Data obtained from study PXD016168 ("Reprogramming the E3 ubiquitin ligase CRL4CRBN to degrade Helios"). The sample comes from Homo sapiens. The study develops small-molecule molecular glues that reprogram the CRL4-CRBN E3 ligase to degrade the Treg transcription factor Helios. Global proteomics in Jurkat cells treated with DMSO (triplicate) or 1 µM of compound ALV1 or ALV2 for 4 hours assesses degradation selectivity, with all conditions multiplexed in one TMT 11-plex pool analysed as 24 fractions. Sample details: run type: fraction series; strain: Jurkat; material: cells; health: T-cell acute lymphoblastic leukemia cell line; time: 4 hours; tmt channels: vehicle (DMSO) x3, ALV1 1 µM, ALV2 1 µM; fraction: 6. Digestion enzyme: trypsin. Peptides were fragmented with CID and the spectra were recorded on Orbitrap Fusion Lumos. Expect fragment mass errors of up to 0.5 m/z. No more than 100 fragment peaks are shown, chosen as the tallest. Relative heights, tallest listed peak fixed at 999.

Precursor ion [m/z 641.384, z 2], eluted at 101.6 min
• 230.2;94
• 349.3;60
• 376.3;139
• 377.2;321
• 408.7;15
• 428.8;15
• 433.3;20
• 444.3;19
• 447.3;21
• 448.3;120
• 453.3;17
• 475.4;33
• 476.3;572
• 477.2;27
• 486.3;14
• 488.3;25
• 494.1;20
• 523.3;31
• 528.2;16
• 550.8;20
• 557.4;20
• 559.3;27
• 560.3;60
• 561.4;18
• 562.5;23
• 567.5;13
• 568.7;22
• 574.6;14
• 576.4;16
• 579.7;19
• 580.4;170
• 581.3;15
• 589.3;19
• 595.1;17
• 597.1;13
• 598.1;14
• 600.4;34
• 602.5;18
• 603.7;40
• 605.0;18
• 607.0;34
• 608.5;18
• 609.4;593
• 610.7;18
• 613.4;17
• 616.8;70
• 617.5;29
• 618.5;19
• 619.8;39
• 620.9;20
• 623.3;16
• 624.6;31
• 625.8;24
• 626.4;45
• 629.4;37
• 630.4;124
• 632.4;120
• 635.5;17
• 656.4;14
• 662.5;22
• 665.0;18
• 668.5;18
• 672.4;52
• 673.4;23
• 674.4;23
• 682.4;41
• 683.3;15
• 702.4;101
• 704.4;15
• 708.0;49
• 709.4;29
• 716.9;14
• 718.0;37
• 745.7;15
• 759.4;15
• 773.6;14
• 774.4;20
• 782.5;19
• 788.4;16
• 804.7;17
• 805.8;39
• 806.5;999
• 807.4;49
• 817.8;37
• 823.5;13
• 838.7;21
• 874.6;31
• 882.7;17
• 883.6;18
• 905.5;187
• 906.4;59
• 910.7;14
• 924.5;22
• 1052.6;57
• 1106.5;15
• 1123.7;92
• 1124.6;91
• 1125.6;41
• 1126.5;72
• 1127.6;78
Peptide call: [TMT6plex]-FVPEGFK[TMT6plex], 99%
Modifications: a TMT 6/10/11-plex tag on the N-terminus and a TMT 6/10/11-plex tag on K7; Theoretical neutral mass: 1280.7535 Da; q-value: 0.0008; Source protein: [F-actin]-monooxygenase MICAL1 (MICAL1, Q8TDZ2); Protein positions: 222-228; Organism: Homo sapiens; Order taken from the database: none
Assignments: 806.5 (y5), 476.3 (b2), 377.2 (b1), 905.5 (y6), 580.4 (y3), 376.3 (y1), 632.4 (precursor-H2O²⁺), 448.3 (a2), 702.4 (b4), 349.3 (a1), 906.4 (b6), 807.4 (y5 iso1), 523.3 (y2), 709.4 (y4), 477.2 (b2 iso1), 674.4 (a4), 581.3 (y3 iso1)